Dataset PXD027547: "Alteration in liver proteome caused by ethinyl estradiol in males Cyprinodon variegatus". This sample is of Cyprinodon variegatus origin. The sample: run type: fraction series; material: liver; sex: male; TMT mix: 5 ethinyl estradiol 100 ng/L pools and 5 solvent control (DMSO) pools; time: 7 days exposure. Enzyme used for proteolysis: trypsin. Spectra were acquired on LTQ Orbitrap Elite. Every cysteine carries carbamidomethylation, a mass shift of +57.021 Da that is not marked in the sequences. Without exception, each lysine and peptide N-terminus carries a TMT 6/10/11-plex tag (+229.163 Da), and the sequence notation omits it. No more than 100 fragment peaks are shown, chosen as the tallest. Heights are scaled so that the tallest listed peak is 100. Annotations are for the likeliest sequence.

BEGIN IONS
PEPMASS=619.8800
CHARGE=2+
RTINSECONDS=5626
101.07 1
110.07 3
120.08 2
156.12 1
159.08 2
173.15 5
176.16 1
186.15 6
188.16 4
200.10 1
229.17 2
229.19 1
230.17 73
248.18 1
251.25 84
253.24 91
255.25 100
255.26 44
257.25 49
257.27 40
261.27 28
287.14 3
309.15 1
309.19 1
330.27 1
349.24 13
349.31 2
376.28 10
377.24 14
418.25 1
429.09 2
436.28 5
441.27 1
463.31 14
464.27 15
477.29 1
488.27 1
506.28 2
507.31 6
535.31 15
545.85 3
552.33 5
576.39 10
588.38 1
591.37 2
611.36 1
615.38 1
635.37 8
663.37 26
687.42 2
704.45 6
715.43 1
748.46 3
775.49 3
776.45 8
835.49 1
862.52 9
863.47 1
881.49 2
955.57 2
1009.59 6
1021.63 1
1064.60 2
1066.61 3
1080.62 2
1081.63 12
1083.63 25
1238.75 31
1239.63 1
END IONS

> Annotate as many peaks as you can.
376.28 [y1 +K] | 463.31 [y2 +S] | 576.39 [y3 +L] | 704.45 [y4 +Q] | 775.49 [y5 +A] | 862.52 [y6 +S] | 377.24 [b1 +F] | 464.27 [b2 +S] | 535.31 [b3 +A] | 663.37 [b4 +Q] | 776.45 [b5 +L] | 687.42 [y4-NH3] | 349.24 [a1] | 436.28 [a2] | 507.31 [a3] | 635.37 [a4] | 748.46 [a5] | 611.36 [parent-NH3²⁺] | 1238.75 [parent] | 101.07 [Q immonium] | 120.08 [F immonium] | 230.17 [tag ion]

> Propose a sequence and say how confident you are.
FSAQLSK
Certainty: high

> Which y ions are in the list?
y1, y2, y3, y4, y5 and y6.

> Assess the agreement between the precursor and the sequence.
By calculation the m/z is 619.8791, which means an error of +1.5 ppm.

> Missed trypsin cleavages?
It has none.